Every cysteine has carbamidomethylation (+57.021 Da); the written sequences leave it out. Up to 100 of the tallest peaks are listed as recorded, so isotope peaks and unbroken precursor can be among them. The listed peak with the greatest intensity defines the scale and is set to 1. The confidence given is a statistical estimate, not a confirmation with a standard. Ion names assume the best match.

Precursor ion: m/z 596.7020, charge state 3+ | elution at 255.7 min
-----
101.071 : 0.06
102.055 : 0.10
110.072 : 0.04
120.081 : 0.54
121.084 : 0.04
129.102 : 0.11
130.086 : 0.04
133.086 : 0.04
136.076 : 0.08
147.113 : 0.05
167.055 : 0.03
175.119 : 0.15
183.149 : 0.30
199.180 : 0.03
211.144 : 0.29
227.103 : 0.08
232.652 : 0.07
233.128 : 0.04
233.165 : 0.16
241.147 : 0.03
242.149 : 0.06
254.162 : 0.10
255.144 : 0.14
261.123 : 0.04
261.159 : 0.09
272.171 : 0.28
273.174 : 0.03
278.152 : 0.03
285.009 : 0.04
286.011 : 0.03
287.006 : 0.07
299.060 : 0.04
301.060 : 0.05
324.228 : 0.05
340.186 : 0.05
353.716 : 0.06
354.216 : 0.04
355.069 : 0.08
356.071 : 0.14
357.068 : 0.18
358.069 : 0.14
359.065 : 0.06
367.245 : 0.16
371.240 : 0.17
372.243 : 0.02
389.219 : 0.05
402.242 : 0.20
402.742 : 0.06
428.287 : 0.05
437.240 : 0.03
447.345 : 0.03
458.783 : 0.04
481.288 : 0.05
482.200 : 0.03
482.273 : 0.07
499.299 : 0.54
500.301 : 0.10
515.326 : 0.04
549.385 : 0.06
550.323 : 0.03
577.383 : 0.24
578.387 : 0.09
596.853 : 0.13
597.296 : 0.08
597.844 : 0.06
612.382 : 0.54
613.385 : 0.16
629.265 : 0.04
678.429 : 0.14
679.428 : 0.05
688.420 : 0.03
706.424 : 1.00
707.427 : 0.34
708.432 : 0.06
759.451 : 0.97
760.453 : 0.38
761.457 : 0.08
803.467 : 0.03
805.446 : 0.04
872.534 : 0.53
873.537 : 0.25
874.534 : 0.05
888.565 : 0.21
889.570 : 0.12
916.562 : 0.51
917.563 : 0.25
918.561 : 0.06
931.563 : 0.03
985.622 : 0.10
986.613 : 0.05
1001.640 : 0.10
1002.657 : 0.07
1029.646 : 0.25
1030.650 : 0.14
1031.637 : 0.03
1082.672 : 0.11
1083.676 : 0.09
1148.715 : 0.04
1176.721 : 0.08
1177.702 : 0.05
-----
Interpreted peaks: 175.119 y1 +R; 272.171 y2 +P; 371.240 y3 +V; 499.299 y4 +Q; 612.382 y5 +L; 759.451 y6 +F; 872.534 y7 +L; 985.622 y8 +L; 1082.672 y9 +P; 254.162 b2 +RP; 367.245 b3 +L; 232.652 b4^2 +P; 577.383 b5 +L; 706.424 b6 +E; 353.716 b6^2; 402.242 b7^2 +P; 916.562 b8 +L; 458.783 b8^2; 1029.646 b9 +L; 515.326 b9^2; 1176.721 b10 +F; 255.144 y2-NH3; 481.288 y4-H2O; 482.273 y4-NH3; 688.420 b6-H2O; 549.385 a5; 678.429 a6; 888.565 a8; 1148.715 a10; 183.149 int(PL-CO); 211.144 int(PL); 227.103 int(EP); 233.165 int(LF-CO); 242.149 int(LQ); 261.159 int(LF); 324.228 int(LPL); 340.186 int(PLE); 389.219 int(FLQ); 437.240 int(PLEP); 550.323 int(PLPLE); 101.071 imm(Q); 102.055 imm(E); 120.081 imm(F); 121.084 imm(F) isotope; 273.174 y2 isotope; 354.216 b6^2 isotope; 372.243 y3 isotope; 402.742 b7^2 isotope; 500.301 y4 isotope; 578.387 b5 isotope; 613.385 y5 isotope; 679.428 a6 isotope; 707.427 b6 isotope; 708.432 b6 2nd isotope; 760.453 y6 isotope; 761.457 y6 2nd isotope; 873.537 y7 isotope; 874.534 y7 2nd isotope; 889.570 a8 isotope; 917.563 b8 isotope; 918.561 b8 2nd isotope; 1030.650 b9 isotope; 1083.676 y9 isotope
Matches:
#1 RPLPLEPLLFLQVPR: almost certain
Molecular formula: C86H142N22O19; Explained intensity: 83%; Taxon: Homo sapiens; Order not fixed by the main ion series: R1-P2

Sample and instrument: organism=Homo sapiens. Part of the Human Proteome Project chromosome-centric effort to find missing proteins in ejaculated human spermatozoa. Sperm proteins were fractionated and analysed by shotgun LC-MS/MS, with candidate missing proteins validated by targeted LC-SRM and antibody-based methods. Recorded for this sample: material: ejaculated spermatozoa. Protease used: trypsin. The data were collected using HCD fragmentation.